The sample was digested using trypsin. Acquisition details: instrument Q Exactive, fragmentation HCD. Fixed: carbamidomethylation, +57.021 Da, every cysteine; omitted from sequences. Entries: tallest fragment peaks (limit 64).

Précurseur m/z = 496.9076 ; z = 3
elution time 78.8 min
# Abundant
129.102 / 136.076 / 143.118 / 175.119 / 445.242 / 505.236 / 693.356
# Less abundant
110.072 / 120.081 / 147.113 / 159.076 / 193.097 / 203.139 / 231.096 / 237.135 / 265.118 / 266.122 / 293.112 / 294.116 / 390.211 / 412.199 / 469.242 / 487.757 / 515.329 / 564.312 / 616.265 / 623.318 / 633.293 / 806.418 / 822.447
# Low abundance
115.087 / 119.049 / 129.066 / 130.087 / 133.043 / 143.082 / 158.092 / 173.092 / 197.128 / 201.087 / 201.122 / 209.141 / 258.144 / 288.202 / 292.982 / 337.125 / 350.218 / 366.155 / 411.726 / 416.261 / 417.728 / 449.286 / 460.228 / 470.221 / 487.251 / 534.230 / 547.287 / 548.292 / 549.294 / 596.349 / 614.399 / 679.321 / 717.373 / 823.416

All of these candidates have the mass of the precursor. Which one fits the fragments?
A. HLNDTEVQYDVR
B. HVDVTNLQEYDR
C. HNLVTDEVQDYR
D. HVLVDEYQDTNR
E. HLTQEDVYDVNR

Candidate D, HVLVDEYQDTNR. For the b and y ions, the match counts are 2 for A, 4 for B, 1 for C, 9 for D and 3 for E.

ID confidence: firm, 99%
Explained peaks: 175.119 (y1 +R), 390.211 (y3 +TN), 505.236 (y4 +D), 633.293 (y5 +Q), 237.135 (b2 +HV), 350.218 (b3 +L), 449.286 (b4 +V), 564.312 (b5 +D), 693.356 (b6 +E), 158.092 (y1-NH3), 616.265 (y5-NH3), 209.141 (a2), 110.072 (imm(H)), 136.076 (imm(Y))